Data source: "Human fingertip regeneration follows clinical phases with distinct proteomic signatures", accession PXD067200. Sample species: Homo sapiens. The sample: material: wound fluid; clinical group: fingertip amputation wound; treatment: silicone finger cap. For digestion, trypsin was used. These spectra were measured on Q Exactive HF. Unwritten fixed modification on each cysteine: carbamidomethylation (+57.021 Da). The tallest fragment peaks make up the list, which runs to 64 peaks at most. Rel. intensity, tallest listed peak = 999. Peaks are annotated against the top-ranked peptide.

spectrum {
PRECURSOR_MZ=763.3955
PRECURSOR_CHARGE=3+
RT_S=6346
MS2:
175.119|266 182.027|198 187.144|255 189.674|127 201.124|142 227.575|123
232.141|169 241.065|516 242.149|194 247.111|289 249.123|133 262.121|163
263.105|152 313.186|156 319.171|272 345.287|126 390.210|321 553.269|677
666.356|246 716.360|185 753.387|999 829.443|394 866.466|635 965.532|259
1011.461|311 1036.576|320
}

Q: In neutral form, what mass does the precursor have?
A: It comes to 2287.165 Da, via (m/z − 1.00728) × 3.

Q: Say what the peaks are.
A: y(1) +R 175.12; y(2) +G 232.14; y(3) +S 319.17; y(4) +A 390.21; y(5) +Y 553.27; y(6) +L 666.36; y(7) +S 753.39; y(8) +L 866.47; y(9) +V 965.53; y(10) +A 1036.58; b(2) +FN 262.12; b(9) 1011.46; int(LS) 201.12; int(IQ) 242.15; int(AIQ) 313.19

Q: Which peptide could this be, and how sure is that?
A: FNTPAM(+15.99)YVAIQAVLSLYASGR (0.95)